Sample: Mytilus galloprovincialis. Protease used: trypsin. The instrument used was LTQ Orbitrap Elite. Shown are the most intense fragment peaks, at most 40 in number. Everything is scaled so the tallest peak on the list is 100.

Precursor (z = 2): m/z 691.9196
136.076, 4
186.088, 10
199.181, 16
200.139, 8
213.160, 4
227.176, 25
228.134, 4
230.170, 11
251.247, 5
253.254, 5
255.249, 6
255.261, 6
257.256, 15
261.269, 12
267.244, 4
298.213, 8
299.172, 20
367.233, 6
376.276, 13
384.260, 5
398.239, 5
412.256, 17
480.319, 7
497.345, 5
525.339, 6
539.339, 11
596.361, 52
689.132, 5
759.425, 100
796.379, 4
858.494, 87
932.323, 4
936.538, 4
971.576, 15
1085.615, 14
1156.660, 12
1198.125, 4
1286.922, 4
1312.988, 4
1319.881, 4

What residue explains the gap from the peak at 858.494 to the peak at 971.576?
For a gap of 113.082, the match is leucine or isoleucine (L/I), with residue mass 113.084.

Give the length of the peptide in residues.
Length: 10 residues.

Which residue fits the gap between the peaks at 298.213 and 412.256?
The gap equals 114.043 and corresponds to asparagine (N), which has a residue mass of 114.043.

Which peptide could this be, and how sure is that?
LLANIVYGYK[TMT6plex]
Confidence: secure
Alternative assignments: -

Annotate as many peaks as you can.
[(136.076, "imm Y"), (186.088, "internal AN"), (199.181, "a2"), (200.139, "internal NI-CO"), (213.160, "internal IV"), (227.176, "b2"), (228.134, "internal NI"), (230.170, "tag ion"), (298.213, "b3"), (299.172, "internal LAN"), (376.276, "y1"), (384.260, "a4"), (398.239, "internal ANIV"), (412.256, "b4"), (497.345, "a5"), (525.339, "b5"), (539.339, "y2"), (596.361, "y3"), (759.425, "y4"), (858.494, "y5"), (971.576, "y6"), (1085.615, "y7"), (1156.660, "y8")]

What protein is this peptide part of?
Proteasome subunit beta (MGAL_10B088456, A0A8B6FB32), residues 150 to 159.

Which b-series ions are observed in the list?
b2, b3, b4 and b5.